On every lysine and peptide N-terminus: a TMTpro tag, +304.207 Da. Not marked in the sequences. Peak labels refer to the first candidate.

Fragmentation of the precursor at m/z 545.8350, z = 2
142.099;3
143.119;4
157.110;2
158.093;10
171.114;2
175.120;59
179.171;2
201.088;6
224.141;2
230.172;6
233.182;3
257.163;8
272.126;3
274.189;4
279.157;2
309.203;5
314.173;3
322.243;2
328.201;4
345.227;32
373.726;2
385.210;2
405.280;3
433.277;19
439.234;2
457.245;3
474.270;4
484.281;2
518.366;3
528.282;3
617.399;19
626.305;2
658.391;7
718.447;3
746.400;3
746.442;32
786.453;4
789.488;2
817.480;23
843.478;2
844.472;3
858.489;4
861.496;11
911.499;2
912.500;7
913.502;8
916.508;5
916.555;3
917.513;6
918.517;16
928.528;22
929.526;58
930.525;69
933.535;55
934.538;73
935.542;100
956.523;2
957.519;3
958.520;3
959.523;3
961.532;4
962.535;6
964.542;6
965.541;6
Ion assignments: 175.12 y_1+ +R, 274.19 y_2+ +V, 345.23 y_3+ +A, 474.27 y_4+ +E, 658.39 y_6+ +IA, 433.28 b_1+ +Q, 617.40 b_3+ +IA, 746.44 b_4+ +E, 817.48 b_5+ +A, 916.56 b_6+ +V, 157.11 y_1-H2O+, 158.09 y_1-NH3+, 257.16 y_2-NH3+, 328.20 y_3-NH3+, 457.25 y_4-NH3+, 528.28 y_5-NH3+, 405.28 a_1+, 518.37 a_2+, 718.45 a_4+, 789.49 a_5+, 272.13 int(AEA), 314.17 int(IAE), 385.21 int(IAEA)
Likeliest peptide: QIAEAVR
ID confidence: low, 60%
Lower-ranked matches: QLAEAVR (very low, 35%)
Mass alone cannot separate the I and L versions.
Measured neutral mass: 1089.655 Da

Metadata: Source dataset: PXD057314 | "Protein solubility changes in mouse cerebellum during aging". Material from Mus musculus was analysed. Sample conditions: run type: fraction series; material: cerebellum; fraction: 54. enzyme=trypsin. Which instrument and fragmentation? Orbitrap Exploris 480 and HCD.